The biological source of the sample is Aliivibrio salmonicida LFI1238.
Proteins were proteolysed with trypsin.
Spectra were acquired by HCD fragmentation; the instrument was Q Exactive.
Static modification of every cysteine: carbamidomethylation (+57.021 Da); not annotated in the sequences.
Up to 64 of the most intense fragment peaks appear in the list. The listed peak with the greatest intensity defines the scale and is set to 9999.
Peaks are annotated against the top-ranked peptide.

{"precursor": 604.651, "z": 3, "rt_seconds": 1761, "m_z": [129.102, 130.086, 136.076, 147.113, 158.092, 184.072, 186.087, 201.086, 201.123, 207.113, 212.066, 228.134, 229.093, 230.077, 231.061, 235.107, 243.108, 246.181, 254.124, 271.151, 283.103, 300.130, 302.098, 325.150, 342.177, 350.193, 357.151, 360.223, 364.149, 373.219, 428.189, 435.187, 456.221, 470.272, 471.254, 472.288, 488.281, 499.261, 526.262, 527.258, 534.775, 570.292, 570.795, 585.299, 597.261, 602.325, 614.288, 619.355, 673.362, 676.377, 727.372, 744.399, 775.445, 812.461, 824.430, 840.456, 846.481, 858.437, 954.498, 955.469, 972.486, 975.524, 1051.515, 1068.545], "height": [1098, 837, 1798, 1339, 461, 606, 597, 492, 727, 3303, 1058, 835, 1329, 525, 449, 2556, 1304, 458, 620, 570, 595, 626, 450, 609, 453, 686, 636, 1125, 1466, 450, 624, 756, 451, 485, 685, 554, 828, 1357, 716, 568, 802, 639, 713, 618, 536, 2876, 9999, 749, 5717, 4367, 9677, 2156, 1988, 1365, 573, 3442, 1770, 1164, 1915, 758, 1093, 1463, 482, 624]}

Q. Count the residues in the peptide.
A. Length: 16 residues.

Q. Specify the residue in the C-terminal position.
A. Residue: lysine (K).

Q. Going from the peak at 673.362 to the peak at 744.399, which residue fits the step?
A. Peak-to-peak difference 71.037; matches alanine (A), residue mass 71.037.

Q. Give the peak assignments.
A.
129.102: y1-H2O
130.086: y1-NH3
147.113: y1
158.092: int(NA-CO)
186.087: int(NA)
228.134: int(LN)
229.093: int(NN)
231.061: int(DD)
243.108: int(NQ)
246.181: y2
254.124: b2-NH3
271.151: b2
300.130: int(NNA)
342.177: int(LNN)
357.151: int(NQN)
360.223: y3
428.189: int(ANQN)
456.221: int(NQNV)
470.272: y4-H2O
471.254: y4-NH3
488.281: y4
499.261: b4
526.262: b9-NH3^2
534.775: b9^2
570.292: b10^2
570.795: b10^2 M+1
585.299: y5-NH3
597.261: b5-NH3
602.325: y5
614.288: b5
673.362: y6
727.372: b6
744.399: y7
812.461: a7
840.456: b7
858.437: y8
954.498: b8
972.486: y9
1051.515: b9-NH3
1068.545: b9

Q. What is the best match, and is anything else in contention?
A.
1. NRIDDLLNNAANQNVK | 0.99

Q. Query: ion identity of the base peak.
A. Peak at m/z 614.288, assigned b5: the first 5 residues (NRIDD), charge 1+.